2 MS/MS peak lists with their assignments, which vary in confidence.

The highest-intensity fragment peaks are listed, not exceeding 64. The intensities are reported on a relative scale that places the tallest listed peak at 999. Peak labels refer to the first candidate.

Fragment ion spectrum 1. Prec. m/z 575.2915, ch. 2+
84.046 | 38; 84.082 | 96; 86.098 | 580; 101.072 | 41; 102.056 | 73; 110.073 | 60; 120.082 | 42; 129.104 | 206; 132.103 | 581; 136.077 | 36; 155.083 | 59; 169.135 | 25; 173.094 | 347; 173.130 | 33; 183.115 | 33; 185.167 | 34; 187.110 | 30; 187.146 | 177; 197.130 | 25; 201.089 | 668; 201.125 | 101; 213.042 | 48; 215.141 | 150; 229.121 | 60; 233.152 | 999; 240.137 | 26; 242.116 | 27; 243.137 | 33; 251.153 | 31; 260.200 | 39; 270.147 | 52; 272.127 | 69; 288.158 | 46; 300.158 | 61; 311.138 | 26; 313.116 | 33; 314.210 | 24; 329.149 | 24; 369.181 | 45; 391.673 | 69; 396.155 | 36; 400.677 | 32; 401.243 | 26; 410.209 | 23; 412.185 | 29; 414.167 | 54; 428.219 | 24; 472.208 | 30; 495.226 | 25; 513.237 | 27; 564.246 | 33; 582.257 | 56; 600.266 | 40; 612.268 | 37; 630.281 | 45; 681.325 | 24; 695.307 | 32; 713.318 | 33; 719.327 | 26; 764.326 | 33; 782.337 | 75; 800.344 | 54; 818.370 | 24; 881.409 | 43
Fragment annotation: y1+ +L 132.103, y2+ +T 233.152, b2+ +AE 201.089, b3+ +V 300.158, b5+ +GD 472.208, b7+ +GT 630.281, y2-H2O+ 215.141, y3-H2O+ 314.210, y4-H2O+ 401.243, b7-H2O+ 612.268, b8-H2O+ 713.318, b9-H2O+ 800.344, a2+ 173.094, internal-VT-CO 173.130, internal-VT-H2O 183.115, internal-SV 187.110, internal-VT 201.125, internal-EV 229.121, internal-TSV-H2O 270.147, internal-VGD 272.127, internal-TSV 288.158, internal-VGDG 329.149, Imm-E-H2O 84.046, Imm-L/I 86.098, Imm-E 102.056
Suggested sequence: AEVGDGTTSVTL
Certainty: 0.99
Runners-up: -
Theoretical neutral mass: 1148.5561 Da | Mass error: +10.7 ppm | Matched intensity: 70% | Protein: T-complex protein 1 subunit eta (CCT7, Q99832) | Residues: 88-99 | Residues the ladder does not order: A1-E2, G4-D5, G6-T7, T8-V10

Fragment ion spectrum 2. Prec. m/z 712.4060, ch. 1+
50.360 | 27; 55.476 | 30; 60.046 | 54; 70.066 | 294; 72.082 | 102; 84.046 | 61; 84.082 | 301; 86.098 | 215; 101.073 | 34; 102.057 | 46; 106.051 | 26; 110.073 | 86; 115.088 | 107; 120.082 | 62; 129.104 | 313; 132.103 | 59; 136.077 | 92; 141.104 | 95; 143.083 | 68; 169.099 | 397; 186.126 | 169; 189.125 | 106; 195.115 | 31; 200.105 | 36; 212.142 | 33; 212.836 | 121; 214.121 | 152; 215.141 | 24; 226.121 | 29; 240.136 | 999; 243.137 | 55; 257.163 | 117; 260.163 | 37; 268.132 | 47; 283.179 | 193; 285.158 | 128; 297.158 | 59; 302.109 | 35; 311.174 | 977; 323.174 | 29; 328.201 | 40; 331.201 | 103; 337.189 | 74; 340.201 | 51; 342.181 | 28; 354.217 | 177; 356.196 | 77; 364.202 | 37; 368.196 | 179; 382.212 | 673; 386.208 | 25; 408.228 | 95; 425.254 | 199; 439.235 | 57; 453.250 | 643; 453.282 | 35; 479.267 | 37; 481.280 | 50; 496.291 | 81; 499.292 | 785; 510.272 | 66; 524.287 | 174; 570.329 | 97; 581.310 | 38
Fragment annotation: y1+ +L 132.103, y2+ +G 189.125, y3+ +A 260.163, y4+ +A 331.201, b2+ +PA 169.099, b3+ +A 240.136, b4+ +A 311.174, b5+ +A 382.212, b6+ +A 453.250, b7+ +A 524.287, b8+ +G 581.310, b5-H2O+ 364.202, a2+ 141.104, a3+ 212.142, a4+ 283.179, a5+ 354.217, a6+ 425.254, a7+ 496.291, internal-AA-CO 115.088, internal-AA 143.083, internal-AAG 200.105, internal-AAA 214.121, internal-AAAA 285.158, Imm-P 70.066, Imm-L/I 86.098
Suggested sequence: PAAAAAAGL
Certainty: 0.55
Runners-up: PAAAAAAVA - 0.40
More than one sequence is compatible with the scan.

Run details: Sample origin: Homo sapiens. Enzyme field: none; sample not digested. These are HCD spectra acquired on Q Exactive HF.